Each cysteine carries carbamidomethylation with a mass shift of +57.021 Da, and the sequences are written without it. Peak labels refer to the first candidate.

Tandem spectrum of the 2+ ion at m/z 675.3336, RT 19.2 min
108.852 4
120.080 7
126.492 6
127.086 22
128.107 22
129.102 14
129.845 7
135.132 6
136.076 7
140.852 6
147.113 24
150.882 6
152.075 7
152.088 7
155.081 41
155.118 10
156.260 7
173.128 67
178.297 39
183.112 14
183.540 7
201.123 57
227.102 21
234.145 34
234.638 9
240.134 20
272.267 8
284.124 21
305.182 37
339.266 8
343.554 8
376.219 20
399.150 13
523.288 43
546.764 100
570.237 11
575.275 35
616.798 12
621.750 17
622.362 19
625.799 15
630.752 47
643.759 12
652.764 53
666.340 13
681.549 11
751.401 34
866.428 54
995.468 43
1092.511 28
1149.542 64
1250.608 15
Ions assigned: 120.080 (imm(F)), 127.086 (int(GP-CO)), 129.102 (y1-H2O), 147.113 (y1), 155.081 (int(GP)), 173.128 (a2), 183.112 (b2-H2O), 201.123 (b2), 227.102 (int(PE)), 234.145 (y2), 240.134 (b3-H2O), 284.124 (int(GPE)), 305.182 (y3), 376.219 (y4), 399.150 (int(GPED)), 523.288 (y5), 546.764 (y10^2), 570.237 (int(PEDEV)), 575.275 (y11^2), 616.798 (y12-H2O^2), 622.362 (y6), 625.799 (y12^2), 751.401 (y7), 866.428 (y8), 995.468 (y9), 1092.511 (y10), 1149.542 (y11)
Suggested sequence: VTGPEDEVFAASK - very strong
PTMs: none | Formula: C59H92N14O22 | Share of listed intensity explained: 72% | Bond coverage: 12 of 12 | Stretches of unproven order: none

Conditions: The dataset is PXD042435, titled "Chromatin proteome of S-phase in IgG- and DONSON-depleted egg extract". Organism(s): Xenopus laevis. Experimental condition: material: egg extract replicating chromatin; fraction: band 07. The proteins underwent trypsin digestion. The peptides were measured on Orbitrap Fusion Lumos.